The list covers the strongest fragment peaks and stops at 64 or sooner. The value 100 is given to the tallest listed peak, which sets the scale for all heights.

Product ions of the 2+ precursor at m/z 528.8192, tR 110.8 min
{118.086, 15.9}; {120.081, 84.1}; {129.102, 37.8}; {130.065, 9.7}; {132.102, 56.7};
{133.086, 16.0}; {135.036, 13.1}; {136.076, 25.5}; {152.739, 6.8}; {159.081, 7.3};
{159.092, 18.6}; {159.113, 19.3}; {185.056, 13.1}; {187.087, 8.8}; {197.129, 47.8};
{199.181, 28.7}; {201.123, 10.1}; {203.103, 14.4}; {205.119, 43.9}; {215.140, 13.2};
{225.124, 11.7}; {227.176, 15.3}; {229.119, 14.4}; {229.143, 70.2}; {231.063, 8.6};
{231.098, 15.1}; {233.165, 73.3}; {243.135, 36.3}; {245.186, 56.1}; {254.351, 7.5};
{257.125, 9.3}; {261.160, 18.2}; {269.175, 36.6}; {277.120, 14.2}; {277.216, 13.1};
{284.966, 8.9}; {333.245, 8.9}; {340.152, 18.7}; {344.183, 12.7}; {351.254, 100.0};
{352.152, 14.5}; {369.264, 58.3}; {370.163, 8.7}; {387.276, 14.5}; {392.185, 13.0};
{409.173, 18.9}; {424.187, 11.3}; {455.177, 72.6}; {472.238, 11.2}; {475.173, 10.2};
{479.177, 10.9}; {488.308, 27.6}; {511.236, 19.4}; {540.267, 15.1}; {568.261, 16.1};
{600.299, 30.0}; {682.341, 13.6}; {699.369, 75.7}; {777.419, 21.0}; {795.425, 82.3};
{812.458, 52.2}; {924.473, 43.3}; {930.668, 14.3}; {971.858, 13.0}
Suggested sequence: TELQQVILI
Confidence in the match: 0.99
Modifications: none
Chemical formula: C48H85N11O15
Calculated monoisotopic mass: 1055.6227 Da
Precursor error: +1.1 ppm
Explained intensity: 25%
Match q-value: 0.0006
Protein: Interferon gamma receptor 2 (IFNGR2, P38484)
Protein positions: 243-251
Observed mass: 1055.624 Da
Ions assigned: [(795.425, "b7-NH3"), (699.369, "b6"), (132.102, "y1"), (245.186, "y2"), (812.458, "b7"), (600.299, "b5"), (227.176, "y2-H2O"), (231.098, "b2"), (203.103, "a2"), (682.341, "b6-NH3"), (344.183, "b3"), (472.238, "b4")]

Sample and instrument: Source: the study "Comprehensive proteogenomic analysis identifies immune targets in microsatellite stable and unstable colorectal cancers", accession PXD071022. organism=Homo sapiens. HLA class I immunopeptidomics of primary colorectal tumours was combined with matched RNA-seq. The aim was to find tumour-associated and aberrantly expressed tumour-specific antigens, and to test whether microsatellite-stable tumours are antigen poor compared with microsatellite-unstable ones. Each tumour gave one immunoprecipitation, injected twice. Conditions of this sample: material: primary tumor tissue (large intestine); clinical group: mucinous adenocarcinoma; extract: HLA class I peptides (W6/32 immunoprecipitation). Keep in mind that nobody digested this sample with a protease before measuring it. MS used: Orbitrap Ascend.